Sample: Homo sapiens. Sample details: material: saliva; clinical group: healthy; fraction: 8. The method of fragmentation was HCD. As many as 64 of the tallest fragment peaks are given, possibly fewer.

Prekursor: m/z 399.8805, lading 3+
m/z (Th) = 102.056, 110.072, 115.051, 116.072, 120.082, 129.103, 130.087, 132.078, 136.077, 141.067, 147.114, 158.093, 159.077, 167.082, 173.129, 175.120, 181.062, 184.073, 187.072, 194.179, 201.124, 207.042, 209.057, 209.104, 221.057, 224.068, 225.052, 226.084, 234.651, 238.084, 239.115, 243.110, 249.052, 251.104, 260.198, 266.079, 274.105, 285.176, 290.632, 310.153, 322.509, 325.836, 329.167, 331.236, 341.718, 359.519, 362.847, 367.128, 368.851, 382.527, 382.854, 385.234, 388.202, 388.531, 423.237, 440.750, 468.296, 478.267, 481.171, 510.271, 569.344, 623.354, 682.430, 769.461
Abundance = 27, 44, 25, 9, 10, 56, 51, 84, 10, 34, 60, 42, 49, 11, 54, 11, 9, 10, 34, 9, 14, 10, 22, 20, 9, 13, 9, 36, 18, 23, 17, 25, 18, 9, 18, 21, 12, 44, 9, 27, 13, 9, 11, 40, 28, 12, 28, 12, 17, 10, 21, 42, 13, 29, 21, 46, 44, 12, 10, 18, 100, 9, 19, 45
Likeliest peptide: NQGESITHALK
Confidence: very strong, 99%
Mods: none | Chemical formula: C50H84N16O18 | Calculated mass: 1196.6149 Da | Error: +3.9 ppm | Matched intensity: 62% | Cleavages seen: 8 of 10 | From protein: Adenylyl cyclase-associated protein 1 (CAP1, Q01518) | Position in protein: 262-272 | Protein's organism: Homo sapiens | Stretches of unproven order: N1-Q2, G3-E4
Marked peaks: {"147.114": "y1", "260.198": "y2", "331.236": "y3", "468.296": "y4", "234.651": "y4²⁺", "569.344": "y5", "285.176": "y5²⁺", "682.430": "y6", "341.718": "y6²⁺", "769.461": "y7", "385.234": "y7²⁺", "478.267": "y9²⁺", "243.110": "b2", "129.103": "y1-H2O", "130.087": "y1-NH3", "440.750": "y8-H2O²⁺", "226.084": "b2-NH3", "159.077": "internal-GE-CO", "173.129": "internal-SI-CO", "187.072": "internal-GE", "201.124": "internal-SI", "209.104": "internal-HA", "239.115": "internal-TH", "274.105": "internal-GES", "310.153": "internal-THA", "423.237": "internal-ITHA", "102.056": "immonium E", "110.072": "immonium H"}